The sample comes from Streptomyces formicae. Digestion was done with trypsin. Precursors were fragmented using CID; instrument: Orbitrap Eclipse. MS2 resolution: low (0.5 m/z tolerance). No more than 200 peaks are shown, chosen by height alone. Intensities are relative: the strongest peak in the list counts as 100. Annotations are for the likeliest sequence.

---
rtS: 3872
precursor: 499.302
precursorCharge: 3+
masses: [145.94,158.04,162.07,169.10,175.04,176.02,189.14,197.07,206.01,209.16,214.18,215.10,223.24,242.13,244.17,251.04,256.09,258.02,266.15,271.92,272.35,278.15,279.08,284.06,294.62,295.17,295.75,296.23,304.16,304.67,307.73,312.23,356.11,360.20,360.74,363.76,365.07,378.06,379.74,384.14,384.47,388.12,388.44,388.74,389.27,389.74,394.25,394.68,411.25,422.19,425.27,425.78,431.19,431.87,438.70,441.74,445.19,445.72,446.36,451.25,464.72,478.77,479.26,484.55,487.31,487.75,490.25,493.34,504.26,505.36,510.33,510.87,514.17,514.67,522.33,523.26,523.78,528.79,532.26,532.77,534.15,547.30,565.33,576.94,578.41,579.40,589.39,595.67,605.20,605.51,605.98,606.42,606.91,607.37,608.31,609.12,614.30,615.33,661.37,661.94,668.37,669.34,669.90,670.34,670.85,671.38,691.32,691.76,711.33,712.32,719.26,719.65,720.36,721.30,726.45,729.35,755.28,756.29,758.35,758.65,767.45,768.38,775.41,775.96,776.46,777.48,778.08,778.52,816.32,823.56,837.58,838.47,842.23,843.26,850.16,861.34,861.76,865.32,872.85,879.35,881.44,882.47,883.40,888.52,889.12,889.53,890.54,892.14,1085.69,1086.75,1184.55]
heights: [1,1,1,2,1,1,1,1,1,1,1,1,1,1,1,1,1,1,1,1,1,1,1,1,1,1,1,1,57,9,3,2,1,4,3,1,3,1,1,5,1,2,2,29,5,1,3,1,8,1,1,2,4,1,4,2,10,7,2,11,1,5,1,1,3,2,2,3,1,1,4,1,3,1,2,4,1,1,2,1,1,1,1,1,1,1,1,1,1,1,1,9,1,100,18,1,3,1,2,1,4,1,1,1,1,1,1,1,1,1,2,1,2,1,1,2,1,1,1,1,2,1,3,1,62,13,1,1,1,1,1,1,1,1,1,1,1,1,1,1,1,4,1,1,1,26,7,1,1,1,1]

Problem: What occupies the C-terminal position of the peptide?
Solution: Arginine, written R.

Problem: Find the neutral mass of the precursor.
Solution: Mass (neutral) 1494.884 Da, computed as (m/z − 1.00728) × 3.

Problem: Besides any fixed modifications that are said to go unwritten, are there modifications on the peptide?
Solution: Yes, list a TMTpro tag on the N-terminus.

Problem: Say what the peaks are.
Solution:
411.25	y3 +VHR
607.37	y5 +PV
304.16	y5^2
360.74	y6^2 +I
606.42	b3 +[+304.2071]-ATE
776.46	b5 +LG
388.74	b5^2
889.53	b6 +I
445.19	b6^2
394.25	y3-17
608.31	y5 13C

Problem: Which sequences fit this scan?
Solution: [+304.2071]-ATELGIPVVHR
Confidence: almost certain
Close rivals: none close

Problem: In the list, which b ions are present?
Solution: b3, b5 and b6.

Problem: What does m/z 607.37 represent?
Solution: For m/z 607.37, the assignment is y5: the last 5 residues (PVVHR), charge 1+.

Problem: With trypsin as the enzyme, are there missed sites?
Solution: The peptide contains none.